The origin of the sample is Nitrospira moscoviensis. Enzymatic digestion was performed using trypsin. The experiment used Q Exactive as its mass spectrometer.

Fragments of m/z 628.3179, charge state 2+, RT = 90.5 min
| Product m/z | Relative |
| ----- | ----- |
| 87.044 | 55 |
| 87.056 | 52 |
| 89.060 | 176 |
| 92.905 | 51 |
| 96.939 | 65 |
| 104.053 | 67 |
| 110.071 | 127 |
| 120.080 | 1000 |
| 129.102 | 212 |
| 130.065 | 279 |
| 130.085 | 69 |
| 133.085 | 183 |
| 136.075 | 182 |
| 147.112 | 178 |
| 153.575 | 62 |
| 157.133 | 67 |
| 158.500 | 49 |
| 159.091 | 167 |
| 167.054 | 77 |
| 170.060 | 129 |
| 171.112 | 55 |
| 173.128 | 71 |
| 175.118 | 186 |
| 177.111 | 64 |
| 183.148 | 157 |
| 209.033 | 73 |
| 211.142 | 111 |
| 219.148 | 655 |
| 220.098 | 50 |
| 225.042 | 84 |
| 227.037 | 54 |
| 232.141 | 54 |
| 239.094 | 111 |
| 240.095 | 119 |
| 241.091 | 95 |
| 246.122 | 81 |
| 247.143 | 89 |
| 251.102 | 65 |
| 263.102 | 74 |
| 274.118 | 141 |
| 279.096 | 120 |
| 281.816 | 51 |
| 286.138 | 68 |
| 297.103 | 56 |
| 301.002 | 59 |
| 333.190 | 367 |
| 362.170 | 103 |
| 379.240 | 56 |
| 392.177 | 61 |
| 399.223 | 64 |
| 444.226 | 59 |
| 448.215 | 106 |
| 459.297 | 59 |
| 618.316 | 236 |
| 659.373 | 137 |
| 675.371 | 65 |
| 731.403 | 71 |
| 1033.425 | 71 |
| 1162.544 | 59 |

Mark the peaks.
147.112 [y1 +K] | 333.190 [y2 +W] | 448.215 [y3 +D] | 618.316 [y5 +GL] | 731.403 [y6 +L] | 247.143 [b2 +VF] | 362.170 [b3 +D] | 129.102 [y1-H2O] | 130.085 [y1-NH3] | 219.148 [a2] | 171.112 [int. LG] | 251.102 [int. DY-CO] | 263.102 [int. FD] | 279.096 [int. DY] | 286.138 [int. GLD] | 392.177 [int. DYL] | 399.223 [int. LGLD] | 120.080 [immonium F] | 136.075 [immonium Y] | 159.091 [immonium W]

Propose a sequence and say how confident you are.
VFDYLGLDWK - confident

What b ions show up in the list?
b2 and b3.

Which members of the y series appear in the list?
y1, y2, y3, y5 and y6.

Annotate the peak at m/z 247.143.
m/z 247.143 is assigned as b2, that is, the first 2 residues (VF), charge 1+.

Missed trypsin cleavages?
No, none.